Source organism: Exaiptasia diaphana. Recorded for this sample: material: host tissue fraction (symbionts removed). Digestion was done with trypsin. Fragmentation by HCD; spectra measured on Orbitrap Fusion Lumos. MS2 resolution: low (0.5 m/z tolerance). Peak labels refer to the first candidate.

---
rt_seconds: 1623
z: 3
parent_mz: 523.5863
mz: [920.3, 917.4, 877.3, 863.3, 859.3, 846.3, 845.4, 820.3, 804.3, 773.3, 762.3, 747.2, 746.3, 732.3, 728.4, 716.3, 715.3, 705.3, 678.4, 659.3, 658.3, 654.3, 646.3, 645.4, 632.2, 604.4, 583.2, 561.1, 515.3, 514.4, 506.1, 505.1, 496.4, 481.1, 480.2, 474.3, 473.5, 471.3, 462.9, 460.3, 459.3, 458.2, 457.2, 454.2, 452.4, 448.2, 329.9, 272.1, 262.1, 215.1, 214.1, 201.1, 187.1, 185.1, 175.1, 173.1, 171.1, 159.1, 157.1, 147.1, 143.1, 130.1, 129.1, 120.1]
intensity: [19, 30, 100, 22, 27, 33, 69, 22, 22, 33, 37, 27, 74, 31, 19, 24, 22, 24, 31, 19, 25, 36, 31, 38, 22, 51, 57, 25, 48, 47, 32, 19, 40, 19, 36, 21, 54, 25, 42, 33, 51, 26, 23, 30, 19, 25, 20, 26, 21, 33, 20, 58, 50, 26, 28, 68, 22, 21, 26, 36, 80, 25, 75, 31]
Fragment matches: y1 175.1 | y2 272.1 | y4 457.2 | y6 658.3 | y6 2+ 329.9 | y7 773.3 | y8 920.3 | y9 2+ 496.4 | y10 2+ 561.1 | y11 2+ 604.4 | y13 2+ 728.4 | b2 215.1 | y1-H2O 157.1 | a2 187.1 | imm(F) 120.1
Candidates, best first:
  LTM(+15.99)SEAFDSNGKPR, 0.99
PTMs: oxidation on M3 | Mass error: +4.5 ppm | Bond coverage: 11 of 13 | From protein: Serine/threonine-protein phosphatase (A0A913YGW6) | Location: 26-39 | Organism: Exaiptasia diaphana | Measured neutral mass: 1567.737 Da | Residues the ladder does not order: S9-N10, G11-K12